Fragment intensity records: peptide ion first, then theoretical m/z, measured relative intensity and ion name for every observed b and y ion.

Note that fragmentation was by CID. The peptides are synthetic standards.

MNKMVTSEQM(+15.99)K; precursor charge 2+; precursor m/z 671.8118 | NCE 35
246.091	12	b2
294.148	4	y2
370.168	2	y6^2
374.186	21	b3
396.691	4	b7^2
419.702	2	y7^2
422.207	8	y3
505.226	50	b4
525.241	6	b9^2
549.270	50	y9^2
551.249	15	y4
598.759	19	b10^2
604.295	69	b5
606.292	38	y10^2
638.281	42	y5
705.342	15	b6
739.329	100	y6
792.374	12	b7
838.398	100	y7
921.417	21	b8
969.438	100	y8
1049.475	8	b9
1097.533	19	y9
1196.511	15	b10

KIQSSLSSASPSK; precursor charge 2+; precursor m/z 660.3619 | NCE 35
234.145	7	y2
242.186	16	b2
329.200	3	b6^2
331.198	47	y3
332.169	10	y7^2
370.245	7	b3
416.232	3	b8^2
418.230	21	y4
457.277	3	b4
489.267	6	y5
539.772	5	y11^2
544.309	7	b5
576.299	18	y6
587.309	5	b12^2
596.314	6	y12^2
663.331	2	y7
744.425	7	b7
776.415	24	y8
831.457	7	b8
863.447	30	y9
902.494	16	b9
950.479	85	y10
989.526	52	b10
1078.537	100	y11
1086.579	2	b11
1173.611	12	b12
1191.622	63	y12

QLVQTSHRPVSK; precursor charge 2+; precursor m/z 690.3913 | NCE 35
341.218	7	b3
430.266	29	y4
570.325	43	b5
586.367	21	y5
617.339	100	b11^2
626.362	71	y11^2
657.357	14	b6
723.426	21	y6
810.458	29	y7
911.506	29	y8
950.517	21	b8
1039.564	21	y9
1138.633	14	y10

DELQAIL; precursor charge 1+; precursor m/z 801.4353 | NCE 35
358.161	2	b3
444.282	1	y4
486.219	4	b4
557.257	25	b5
670.341	100	b6

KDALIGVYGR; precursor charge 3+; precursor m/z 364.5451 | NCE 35
175.119	5	y1
198.106	14	y3^2
232.140	18	y2
247.640	10	y4^2
271.171	8	b5^2
276.150	30	y5^2
299.682	11	b6^2
332.692	6	y6^2
349.216	71	b7^2
395.204	100	y3
424.753	2	y8^2
428.250	27	b4
430.747	16	b8^2
459.258	3	b9^2
482.267	5	y9^2
494.272	8	y4
541.334	33	b5
551.294	27	y5
598.356	33	b6
697.424	11	b7

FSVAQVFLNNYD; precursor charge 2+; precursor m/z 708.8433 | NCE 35
297.108	4	y2
334.176	3	b3
405.213	6	b4
411.151	5	y3
525.194	29	y4
533.272	17	b5
632.340	75	b6
638.278	39	y5
779.409	26	b7
785.346	100	y6
884.415	27	y7
892.493	26	b8
1006.536	9	b9
1012.473	9	y8
1083.510	5	y9
1120.579	9	b10

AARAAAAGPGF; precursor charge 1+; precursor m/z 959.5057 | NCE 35
299.183	18	b3
320.160	38	y3
370.220	14	b4
377.182	27	y4
441.257	15	b5
448.219	15	y5
512.294	32	b6
519.256	18	y6
583.331	53	b7
590.293	9	y7
640.353	63	b8
661.330	7	y8
737.405	7	b9
794.427	62	b10
817.432	77	y9
888.469	100	y10